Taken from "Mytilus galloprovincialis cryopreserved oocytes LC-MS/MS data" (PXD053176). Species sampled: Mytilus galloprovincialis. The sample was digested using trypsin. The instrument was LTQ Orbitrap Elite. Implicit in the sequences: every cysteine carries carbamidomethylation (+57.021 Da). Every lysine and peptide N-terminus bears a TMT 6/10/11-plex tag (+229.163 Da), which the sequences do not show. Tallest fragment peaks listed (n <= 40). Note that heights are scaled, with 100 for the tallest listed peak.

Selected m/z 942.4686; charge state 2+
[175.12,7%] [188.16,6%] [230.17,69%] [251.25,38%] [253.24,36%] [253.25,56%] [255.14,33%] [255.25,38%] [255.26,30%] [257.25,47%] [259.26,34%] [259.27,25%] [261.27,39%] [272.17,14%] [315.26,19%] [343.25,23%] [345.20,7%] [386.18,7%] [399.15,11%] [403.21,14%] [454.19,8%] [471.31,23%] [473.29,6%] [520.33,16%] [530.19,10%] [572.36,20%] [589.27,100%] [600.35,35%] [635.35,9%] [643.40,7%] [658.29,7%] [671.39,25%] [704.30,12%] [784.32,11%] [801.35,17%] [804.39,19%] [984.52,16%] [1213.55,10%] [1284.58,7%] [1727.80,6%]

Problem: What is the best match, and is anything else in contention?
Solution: LQEAPESVPN[+0.9840]GEMPR [near certain]

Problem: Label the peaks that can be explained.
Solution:
y1 175.12
y2 272.17
y3 403.21
y5 589.27
y6 704.30
y7 801.35
y11 1213.55
y12 1284.58
b1 343.25
b2 471.31
b3 600.35
b4 671.39
b7 984.52
y2-NH3 255.14
y3-NH3 386.18
y7-NH3 784.32
a1 315.26
a3 572.36
a4 643.40
internal PN[+0.9840]GE 399.15
internal PN[+0.9840]GEM 530.19
whole tag 230.17

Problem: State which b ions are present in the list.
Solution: b1, b2, b3, b4 and b7.

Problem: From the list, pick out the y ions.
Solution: y1, y2, y3, y5, y6, y7, y11 and y12.

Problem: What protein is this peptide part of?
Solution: DNA replication licensing factor MCM5 (MGAL_10B047992, A0A8B6GSE3), residues 225 to 239.

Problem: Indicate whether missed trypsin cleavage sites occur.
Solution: There are none.